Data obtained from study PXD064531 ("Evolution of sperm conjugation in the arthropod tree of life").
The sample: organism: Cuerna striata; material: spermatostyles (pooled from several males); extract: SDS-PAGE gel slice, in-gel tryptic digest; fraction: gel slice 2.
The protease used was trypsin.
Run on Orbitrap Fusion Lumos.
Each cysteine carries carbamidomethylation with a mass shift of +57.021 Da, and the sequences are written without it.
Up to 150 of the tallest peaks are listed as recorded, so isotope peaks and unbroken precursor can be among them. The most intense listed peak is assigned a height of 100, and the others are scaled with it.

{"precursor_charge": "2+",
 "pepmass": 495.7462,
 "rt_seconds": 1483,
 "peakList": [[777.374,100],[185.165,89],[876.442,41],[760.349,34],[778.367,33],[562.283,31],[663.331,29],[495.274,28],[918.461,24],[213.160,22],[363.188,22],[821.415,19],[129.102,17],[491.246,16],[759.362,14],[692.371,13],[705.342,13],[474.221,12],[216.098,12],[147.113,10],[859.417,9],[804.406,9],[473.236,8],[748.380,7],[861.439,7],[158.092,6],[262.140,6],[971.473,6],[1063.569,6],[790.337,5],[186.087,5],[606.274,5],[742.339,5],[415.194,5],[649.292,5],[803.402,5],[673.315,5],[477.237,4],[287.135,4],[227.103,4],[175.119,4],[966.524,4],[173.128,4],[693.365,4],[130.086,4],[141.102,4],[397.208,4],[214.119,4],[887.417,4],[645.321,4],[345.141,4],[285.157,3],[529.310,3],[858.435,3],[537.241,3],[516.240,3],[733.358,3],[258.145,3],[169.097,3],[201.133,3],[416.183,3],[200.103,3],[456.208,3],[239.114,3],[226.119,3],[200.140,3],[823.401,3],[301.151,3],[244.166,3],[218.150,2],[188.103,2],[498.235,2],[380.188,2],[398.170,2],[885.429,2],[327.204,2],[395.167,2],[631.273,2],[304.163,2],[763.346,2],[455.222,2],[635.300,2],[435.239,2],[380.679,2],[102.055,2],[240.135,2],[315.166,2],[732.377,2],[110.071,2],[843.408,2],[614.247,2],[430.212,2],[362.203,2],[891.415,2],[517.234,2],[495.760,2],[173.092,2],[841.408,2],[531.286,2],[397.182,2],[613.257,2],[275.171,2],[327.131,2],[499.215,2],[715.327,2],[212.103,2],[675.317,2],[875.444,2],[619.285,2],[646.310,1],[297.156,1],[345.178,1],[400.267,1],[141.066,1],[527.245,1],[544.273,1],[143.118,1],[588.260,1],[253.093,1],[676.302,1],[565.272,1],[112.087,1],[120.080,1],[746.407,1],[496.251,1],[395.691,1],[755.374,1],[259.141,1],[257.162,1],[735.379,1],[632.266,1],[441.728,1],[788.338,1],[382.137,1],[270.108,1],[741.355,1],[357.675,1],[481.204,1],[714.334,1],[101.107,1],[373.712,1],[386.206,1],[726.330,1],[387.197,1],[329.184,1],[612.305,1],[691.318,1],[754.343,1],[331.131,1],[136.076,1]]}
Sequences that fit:
- NAVVEDSQK with an M+1 precursor 85%
- other 15%
PTMs: none
Theoretical neutral mass: 988.4825 Da
Bond coverage: 7 of 8
Neutral mass: 989.478 Da (M+1 peak)
Residues the ladder does not order: E5-D6
Matched peaks: 129.102 is y1-H2O, 705.342 is y6, 147.113 is y1, 804.406 is y7, 158.092 is a2, 186.087 is b2, 606.274 is y5, 130.086 is y1-NH3, 285.157 is b3, 258.145 is y2-NH3, 102.055 is E immonium, 362.203 is y3, 275.171 is y2, 715.327 is b7, 875.444 is y8, 345.178 is y3-NH3, 588.260 is y5-H2O, 257.162 is a3, 101.107 is K immonium
Probable co-eluting peptide: IVNTAQTDK [z=2] - 213.160 is b2, 262.140 is y2, 327.204 is b3, 363.188 is y3, 491.246 is y4, 562.283 is y5, 663.331 is y6, 777.374 is y7, 876.442 is y8